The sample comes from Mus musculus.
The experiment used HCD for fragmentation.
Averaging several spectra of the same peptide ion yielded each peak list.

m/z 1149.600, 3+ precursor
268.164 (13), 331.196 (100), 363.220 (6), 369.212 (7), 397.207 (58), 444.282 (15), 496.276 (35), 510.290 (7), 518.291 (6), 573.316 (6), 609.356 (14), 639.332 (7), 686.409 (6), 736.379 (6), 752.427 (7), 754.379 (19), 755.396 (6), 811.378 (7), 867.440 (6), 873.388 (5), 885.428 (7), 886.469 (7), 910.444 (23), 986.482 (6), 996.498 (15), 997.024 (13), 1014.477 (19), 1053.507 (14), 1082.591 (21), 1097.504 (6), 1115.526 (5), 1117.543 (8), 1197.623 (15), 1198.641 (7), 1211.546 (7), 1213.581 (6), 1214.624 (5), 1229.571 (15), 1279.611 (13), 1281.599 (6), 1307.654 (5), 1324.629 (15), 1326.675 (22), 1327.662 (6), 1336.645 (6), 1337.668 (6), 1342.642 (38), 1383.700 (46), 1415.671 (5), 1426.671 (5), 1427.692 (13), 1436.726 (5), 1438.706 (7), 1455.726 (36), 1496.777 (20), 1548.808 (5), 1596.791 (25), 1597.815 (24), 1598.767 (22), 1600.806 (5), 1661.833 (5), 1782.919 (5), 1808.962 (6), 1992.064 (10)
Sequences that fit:
#1 EPITLEAMETNIIPLGEVIGEDPVAELEIPSK (prob. 0.98)
Elemental formula: C153H252N34O53S | Monoisotopic mass: 3445.7790 Da | Source protein: Cartilage intermediate layer protein 1 (Cilp, Q66K08) | Location: 575-606 | Residues whose order the peaks leave open: E1-A7, P14-V18, P23-V24, A25-E26, P30-K32
Ion assignments: int(PLG) (268.164); y3 (331.196); int(PLGE) (397.207); y4 (444.282); int(PLGEV) (496.276); int(PVAEL) (510.290); y5 (573.316); int(PLGEVI) (609.356); int(PVAELE) (639.332); y6 (686.409); b7-H2O (736.379); b7 (754.379); b8-H2O (867.440); b8 (885.428); y8 (886.469); a9 (986.482); y19^2+ (996.498); b9 (1014.477); y10 (1082.591); b10-H2O (1097.504); b10 (1115.526); y11 (1197.623); y11 M+1 (1198.641); b11-H2O (1211.546); b11 (1229.571); b12-H2O (1324.629); y12 (1326.675); y12 M+1 (1327.662); b12 (1342.642); y13 (1383.700); b13-NH3 (1438.706); b13 (1455.726); y14 (1496.777); y19 (1992.064)